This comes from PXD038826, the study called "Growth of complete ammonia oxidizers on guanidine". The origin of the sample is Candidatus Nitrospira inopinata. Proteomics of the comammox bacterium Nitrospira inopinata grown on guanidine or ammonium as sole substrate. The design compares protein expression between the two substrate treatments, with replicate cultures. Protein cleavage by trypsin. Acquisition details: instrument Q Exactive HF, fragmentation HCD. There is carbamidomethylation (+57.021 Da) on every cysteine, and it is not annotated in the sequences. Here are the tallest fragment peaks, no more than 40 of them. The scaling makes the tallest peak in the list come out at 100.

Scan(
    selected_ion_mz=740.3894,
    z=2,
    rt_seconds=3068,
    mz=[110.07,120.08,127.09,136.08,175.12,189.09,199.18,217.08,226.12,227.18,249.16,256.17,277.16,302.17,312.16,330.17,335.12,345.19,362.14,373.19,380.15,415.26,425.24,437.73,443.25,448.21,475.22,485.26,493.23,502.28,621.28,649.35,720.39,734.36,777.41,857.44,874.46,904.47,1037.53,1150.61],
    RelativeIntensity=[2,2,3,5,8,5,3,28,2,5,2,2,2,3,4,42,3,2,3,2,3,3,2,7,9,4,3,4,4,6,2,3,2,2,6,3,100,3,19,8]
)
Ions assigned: 175.12 y1 | 502.28 y4 | 649.35 y5 | 720.39 y6 | 777.41 y7 | 874.46 y8 | 437.73 y8++ | 1037.53 y9 | 1150.61 y10 | 217.08 b2 | 330.17 b3 | 443.25 b4 | 485.26 y4-NH3 | 857.44 y8-NH3 | 312.16 b3-H2O | 425.24 b4-H2O | 189.09 a2 | 302.17 a3 | 415.26 a4 | 199.18 int IL-CO | 226.12 int PGA | 227.18 int IL | 249.16 int LY-CO | 277.16 int LY | 373.19 int PGAF | 120.08 imm(F) | 136.08 imm(Y)
Top hit: SEILYPGAFPMVR
Estimated confidence: 99%
Also possible: none close
Mods: none
Elemental formula: C69H106N16O18S
Calculated monoisotopic mass: 1478.7592 Da
Precursor mass error: +3.4 ppm
Intensity explained: 89%
Cleavages seen: 9 of 12
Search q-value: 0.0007
Source protein: TIGR00266 family protein (NITINOP_0215, A0A0S4KLF1)
Species: Candidatus Nitrospira